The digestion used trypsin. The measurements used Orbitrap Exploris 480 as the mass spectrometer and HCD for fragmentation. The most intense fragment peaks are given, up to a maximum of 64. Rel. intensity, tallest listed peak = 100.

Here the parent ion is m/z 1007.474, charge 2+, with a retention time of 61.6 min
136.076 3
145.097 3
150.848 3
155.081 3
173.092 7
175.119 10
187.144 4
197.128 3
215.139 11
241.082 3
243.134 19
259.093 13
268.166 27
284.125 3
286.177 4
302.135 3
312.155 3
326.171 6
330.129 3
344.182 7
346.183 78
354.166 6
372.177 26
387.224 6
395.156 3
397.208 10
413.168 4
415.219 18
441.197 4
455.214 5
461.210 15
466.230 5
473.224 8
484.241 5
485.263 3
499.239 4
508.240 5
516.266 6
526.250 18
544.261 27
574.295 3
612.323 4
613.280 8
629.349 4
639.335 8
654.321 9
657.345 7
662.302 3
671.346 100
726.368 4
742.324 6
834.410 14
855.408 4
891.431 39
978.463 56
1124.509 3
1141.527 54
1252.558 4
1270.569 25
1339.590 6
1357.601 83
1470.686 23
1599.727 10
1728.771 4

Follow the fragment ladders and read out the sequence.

With a charge of 2+, the precursor at m/z 1007.474 amounts to 2012.933 Da as a neutral molecule.

y ions: C-terminus first, starting mass water plus a proton (19.018):
y1 175.119: +156.101 = R
y3 346.183: +171.064 = a gap consistent with G + N
y4 461.210: +115.027 = D
y5 574.295: +113.085 = L/I
y6 671.346: +97.051 = P
y7 834.410: +163.064 = Y
y8 891.431: +57.021 = G
y9 978.463: +87.032 = S
y10 1141.527: +163.064 = Y
y11 1270.569: +129.042 = E
y12 1357.601: +87.032 = S
y13 1470.686: +113.085 = L/I
y14 1599.727: +129.041 = E
y15 1728.771: +129.044 = E
Subtracting the last y ion from MH+: 285.17 = residues left unassigned

Here is the b series, read from the N-terminus and starting from a proton (1.007):
b2 173.092: +172.085 = a gap consistent with A + T
b3 286.177: +113.085 = L/I
b4 415.219: +129.042 = E
b5 544.261: +129.042 = E
b6 657.345: +113.084 = L/I

So far the sequence reads (172.085 Da)LEELSEYSGYPLD(171.064 Da)R, with masses in place of the unread parts. Mass does not tell L from I, so L stands for either.

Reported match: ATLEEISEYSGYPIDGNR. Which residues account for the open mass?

The gap of 172.085 is AT, calculated 172.085.
The gap of 171.064 is GN, calculated 171.064.
Whole peptide: calculated 2012.933 Da, measured 2012.933.

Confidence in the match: firm, 99%
Peak annotations: 175.119 y1 | 346.183 y3 | 461.210 y4 | 574.295 y5 | 671.346 y6 | 834.410 y7 | 891.431 y8 | 978.463 y9 | 1141.527 y10 | 1270.569 y11 | 1357.601 y12 | 1470.686 y13 | 1599.727 y14 | 1728.771 y15 | 173.092 b2 | 286.177 b3 | 415.219 b4 | 544.261 b5 | 657.345 b6 | 654.321 y6-NH3 | 1124.509 y10-NH3 | 1252.558 y11-H2O | 1339.590 y12-H2O | 155.081 b2-H2O | 268.166 b3-H2O | 397.208 b4-H2O | 526.250 b5-H2O | 639.335 b6-H2O | 726.368 b7-H2O | 855.408 b8-H2O | 145.097 a2 | 387.224 a4 | 516.266 a5 | 629.349 a6 | 187.144 internal TL-CO | 197.128 internal TL-H2O | 215.139 internal TL | 241.082 internal EE-H2O | 243.134 internal LE | 259.093 internal EE | 326.171 internal PID | 344.182 internal TLE | 354.166 internal LEE-H2O | 372.177 internal LEE | 473.224 internal TLEE | 485.263 internal LEEI | 136.076 immonium Y